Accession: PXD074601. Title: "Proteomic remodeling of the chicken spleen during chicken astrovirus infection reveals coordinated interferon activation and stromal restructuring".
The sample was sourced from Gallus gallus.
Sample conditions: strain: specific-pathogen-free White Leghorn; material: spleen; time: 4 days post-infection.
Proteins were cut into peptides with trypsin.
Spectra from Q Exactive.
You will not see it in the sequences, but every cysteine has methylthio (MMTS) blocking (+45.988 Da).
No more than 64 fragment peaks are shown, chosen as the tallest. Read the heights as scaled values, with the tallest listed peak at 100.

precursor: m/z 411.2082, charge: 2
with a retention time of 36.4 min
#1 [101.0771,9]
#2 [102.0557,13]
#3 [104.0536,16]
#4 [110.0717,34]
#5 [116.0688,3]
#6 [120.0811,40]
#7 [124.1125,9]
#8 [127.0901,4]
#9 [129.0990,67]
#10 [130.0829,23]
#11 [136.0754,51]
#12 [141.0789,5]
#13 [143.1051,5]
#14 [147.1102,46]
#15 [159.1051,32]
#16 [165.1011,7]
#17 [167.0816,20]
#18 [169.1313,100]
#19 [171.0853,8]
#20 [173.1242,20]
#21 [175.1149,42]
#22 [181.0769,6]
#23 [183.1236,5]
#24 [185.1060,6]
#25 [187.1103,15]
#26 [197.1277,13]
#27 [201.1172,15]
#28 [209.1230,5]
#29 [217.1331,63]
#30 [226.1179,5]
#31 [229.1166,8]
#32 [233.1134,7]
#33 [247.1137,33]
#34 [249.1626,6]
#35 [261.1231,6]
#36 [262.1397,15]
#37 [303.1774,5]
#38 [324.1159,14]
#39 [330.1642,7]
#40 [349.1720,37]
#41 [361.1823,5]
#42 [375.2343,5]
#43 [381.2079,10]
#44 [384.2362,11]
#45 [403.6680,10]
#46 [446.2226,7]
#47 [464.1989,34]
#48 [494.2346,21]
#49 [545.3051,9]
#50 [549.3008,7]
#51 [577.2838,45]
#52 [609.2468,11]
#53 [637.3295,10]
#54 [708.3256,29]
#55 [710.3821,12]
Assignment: LMIDSDK
Conf.: confident
Chemical formula: C34H60N8O13S
Mass error: +2.2 ppm
Explained intensity: 21%
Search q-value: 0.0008
Observed mass: 820.402 Da
What each peak is:
* 104.05 = immonium M
* 147.11 = y1
* 262.14 = y2
* 349.17 = y3
* 464.20 = y4
* 577.28 = y5
* 708.33 = y6